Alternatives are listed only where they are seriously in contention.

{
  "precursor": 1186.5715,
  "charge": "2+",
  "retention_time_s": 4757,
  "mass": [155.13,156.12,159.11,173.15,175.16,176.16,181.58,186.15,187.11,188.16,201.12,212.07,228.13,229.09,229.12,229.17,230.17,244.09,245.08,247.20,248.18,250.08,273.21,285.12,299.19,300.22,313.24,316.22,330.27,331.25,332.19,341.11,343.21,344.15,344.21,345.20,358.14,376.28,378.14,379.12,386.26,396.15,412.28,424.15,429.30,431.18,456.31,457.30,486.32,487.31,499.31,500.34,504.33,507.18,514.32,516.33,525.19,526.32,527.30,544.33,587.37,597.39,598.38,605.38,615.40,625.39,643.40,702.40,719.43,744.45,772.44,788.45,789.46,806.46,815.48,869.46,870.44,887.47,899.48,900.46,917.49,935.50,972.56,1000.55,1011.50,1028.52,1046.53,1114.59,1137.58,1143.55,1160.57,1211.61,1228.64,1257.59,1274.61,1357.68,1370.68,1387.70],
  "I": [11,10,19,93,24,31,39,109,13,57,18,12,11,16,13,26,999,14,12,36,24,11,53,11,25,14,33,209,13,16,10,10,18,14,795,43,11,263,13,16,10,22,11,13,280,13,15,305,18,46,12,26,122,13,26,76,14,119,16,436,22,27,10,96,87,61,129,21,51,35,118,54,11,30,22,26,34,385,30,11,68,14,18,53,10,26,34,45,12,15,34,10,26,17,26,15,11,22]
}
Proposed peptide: (+229.16)-NISVEDLNNEES(+79.97)NTQK(+229.16) [0.99]
Calculated mass: 2371.1310 Da
Explained intensity: 82%
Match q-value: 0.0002
Protein: Uncharacterized protein (PF3D7_1122500, Q8IIE1)
Protein positions: 89-104
Measured neutral mass: 2371.128 Da
Fragment ions: internal SV-CO 159.11; internal SV 187.11; internal IS 201.12; internal LN 228.13; internal NN 229.09; internal VE 229.12; intact tag 230.17; internal NE 244.09; internal ED 245.08; a1 316.22; internal VED 344.15; b1 344.21; internal NNE 358.14; y1 376.28; a2 429.30; internal SVED 431.18; b2 457.30; y2-H2O 486.32; y2-NH3 487.31; y2 504.33; a3 516.33; b3-H2O 526.32; b3-NH3 527.30; b3 544.33; y3-H2O 587.37; y3 605.38; a4 615.40; b4-H2O 625.39; b4 643.40; y4-NH3 702.40; y4 719.43; a5 744.45; b5 772.44; y5-H3PO4 788.45; b6-H2O 869.46; b6-NH3 870.44; b6 887.47; y6-H3PO4 917.49; a7 972.56; b7 1000.55; y7-H3PO4 1046.53; b8 1114.59; p-H3PO4++ 1137.58; y8-H3PO4 1160.57; b9-NH3 1211.61; b9 1228.64; y9-H3PO4 1274.61; b10 1357.68; y10-H3PO4 1387.70

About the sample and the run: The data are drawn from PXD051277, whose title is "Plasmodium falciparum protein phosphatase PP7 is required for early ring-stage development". In terms of species, the sample is from Plasmodium falciparum 3D7. The sample: strain: 3D7 DiCre PP7-HA:loxP; material: schizonts (saponin-lysed parasite pellet); medium: RPMI 1640 with Albumax II in human erythrocytes; extract: SMOAC phosphopeptide enrichment, basic reversed-phase fractionation; tmt channels: vehicle (DMSO) vs rapamycin-induced PP7 disruption, 5 each; fraction: fraction 4. Proteolytic enzyme: trypsin. Recorded with HCD fragmentation (instrument: Orbitrap Eclipse).